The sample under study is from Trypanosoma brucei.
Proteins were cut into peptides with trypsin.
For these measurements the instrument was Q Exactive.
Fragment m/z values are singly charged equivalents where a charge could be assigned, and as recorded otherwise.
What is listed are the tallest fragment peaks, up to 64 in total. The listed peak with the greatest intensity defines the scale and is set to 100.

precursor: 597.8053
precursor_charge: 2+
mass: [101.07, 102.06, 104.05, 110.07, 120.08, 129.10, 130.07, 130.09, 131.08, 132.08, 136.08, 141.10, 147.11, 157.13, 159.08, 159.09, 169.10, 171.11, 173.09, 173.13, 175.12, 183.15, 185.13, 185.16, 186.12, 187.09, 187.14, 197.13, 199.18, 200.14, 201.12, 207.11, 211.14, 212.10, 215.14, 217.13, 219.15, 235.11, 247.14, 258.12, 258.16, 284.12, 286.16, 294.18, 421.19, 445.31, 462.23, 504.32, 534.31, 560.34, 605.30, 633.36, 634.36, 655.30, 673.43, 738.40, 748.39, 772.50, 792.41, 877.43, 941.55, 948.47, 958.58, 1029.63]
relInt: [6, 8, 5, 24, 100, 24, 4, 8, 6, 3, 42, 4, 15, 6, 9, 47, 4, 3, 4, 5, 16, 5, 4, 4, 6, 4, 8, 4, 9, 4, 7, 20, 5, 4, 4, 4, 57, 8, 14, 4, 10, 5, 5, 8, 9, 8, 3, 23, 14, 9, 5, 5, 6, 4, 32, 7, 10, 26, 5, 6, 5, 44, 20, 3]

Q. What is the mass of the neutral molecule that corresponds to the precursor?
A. Multiplying (m/z − 1.00728) by 2 gives a neutral mass of 1193.596 Da.

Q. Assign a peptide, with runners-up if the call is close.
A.
1. FVAEDEPLFK: 0.99

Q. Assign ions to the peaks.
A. 147.11: y1, 294.18: y2, 504.32: y4, 633.36: y5, 748.39: y6, 877.43: y7, 948.47: y8, 247.14: b2, 129.10: y1-H2O, 130.09: y1-NH3, 219.15: a2, 102.06: imm. E, 120.08: imm. F